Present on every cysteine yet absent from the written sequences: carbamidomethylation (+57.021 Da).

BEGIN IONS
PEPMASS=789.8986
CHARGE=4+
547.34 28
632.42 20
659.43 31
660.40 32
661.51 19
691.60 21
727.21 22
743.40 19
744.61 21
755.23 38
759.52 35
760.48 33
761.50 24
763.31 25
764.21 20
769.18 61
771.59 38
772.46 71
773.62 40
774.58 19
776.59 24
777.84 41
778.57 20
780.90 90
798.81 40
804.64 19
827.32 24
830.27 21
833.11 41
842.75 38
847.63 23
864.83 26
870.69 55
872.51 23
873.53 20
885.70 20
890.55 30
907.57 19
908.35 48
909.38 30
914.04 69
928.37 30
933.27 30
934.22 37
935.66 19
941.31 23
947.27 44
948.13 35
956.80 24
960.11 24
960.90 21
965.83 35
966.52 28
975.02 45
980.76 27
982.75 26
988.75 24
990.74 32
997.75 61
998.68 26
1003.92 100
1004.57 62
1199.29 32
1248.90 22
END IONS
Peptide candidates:
* TDTVLPIHAEAPAFTEMSVEQEVLETGIK with an M+1 precursor (low, 40%)
Labelled peaks: 547.34 is y5, 660.40 is y6, 759.52 is y7, 847.63 is b16(2+), 914.04 is y25(3+), 956.80 is b18(2+), 980.76 is y27(3+), 1004.57 is y18(2+), 1199.29 is b22(2+), 1248.90 is b23(2+)

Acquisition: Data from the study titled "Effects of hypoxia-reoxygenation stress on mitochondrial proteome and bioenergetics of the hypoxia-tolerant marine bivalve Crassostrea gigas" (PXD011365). Species of origin: Magallana gigas. Sample details: material: gill mitochondria; extract: phosphoprotein-enriched mitochondrial proteins. The protein sample was treated with trypsin for digestion. Fragment masses are of low resolution, good to about 0.5 m/z.